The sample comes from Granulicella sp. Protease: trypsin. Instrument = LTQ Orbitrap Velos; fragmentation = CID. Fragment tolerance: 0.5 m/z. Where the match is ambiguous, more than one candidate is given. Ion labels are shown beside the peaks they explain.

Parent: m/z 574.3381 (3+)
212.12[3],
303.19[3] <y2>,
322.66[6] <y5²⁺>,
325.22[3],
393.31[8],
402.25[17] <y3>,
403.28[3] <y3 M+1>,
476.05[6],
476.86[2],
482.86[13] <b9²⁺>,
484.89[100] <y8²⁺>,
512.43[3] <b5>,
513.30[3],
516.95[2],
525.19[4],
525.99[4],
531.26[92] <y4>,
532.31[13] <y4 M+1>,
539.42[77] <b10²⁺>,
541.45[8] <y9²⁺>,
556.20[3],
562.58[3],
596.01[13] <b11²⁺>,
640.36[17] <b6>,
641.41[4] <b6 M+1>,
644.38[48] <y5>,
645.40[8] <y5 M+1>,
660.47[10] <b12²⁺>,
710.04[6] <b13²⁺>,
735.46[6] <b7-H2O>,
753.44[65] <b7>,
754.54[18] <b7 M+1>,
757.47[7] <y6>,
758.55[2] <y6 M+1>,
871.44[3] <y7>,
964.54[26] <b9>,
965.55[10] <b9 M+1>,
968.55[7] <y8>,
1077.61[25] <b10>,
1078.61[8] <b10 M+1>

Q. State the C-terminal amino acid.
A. Residue: arginine (R).

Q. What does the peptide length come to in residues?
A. Residues: 15.

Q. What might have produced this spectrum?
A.
#1 IPTSIQIPNLIEVQR (confident, 99%)

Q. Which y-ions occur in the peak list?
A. y2, y3, y4, y5, y6, y7, y8 and y9.

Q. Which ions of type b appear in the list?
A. b5, b6, b7, b9, b10, b11, b12 and b13.